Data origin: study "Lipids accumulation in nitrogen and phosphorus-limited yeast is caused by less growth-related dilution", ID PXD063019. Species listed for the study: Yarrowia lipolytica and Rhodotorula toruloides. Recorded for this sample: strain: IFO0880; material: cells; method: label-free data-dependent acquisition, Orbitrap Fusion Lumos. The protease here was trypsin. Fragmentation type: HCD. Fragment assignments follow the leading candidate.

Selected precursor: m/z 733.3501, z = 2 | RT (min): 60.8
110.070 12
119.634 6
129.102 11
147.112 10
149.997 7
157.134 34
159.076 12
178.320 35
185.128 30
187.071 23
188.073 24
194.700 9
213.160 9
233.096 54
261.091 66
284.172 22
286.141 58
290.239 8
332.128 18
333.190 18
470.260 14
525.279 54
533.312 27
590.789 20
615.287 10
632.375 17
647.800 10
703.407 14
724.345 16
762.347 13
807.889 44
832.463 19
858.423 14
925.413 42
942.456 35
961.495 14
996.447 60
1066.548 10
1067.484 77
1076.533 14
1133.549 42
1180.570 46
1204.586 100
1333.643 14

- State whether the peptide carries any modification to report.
  No, none to report.

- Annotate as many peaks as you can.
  [(996.447, "y8"), (286.141, "b3"), (1180.570, "y10"), (925.413, "y7"), (187.071, "b2"), (284.172, "y2"), (590.789, "y10²⁺"), (724.345, "p-H2O²⁺"), (470.260, "b5"), (1333.643, "y12-NH3"), (762.347, "y6"), (159.076, "a2"), (110.070, "imm. H"), (129.102, "y1-H2O"), (147.112, "y1")]

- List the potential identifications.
  1) DAVLAAYFSEDHK: 0.99

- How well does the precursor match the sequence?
  Since the calculated m/z is 733.3515, the error works out to -2.0 ppm.

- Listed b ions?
  b2, b3 and b5.

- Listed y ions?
  y1, y2, y6, y7, y8 and y10.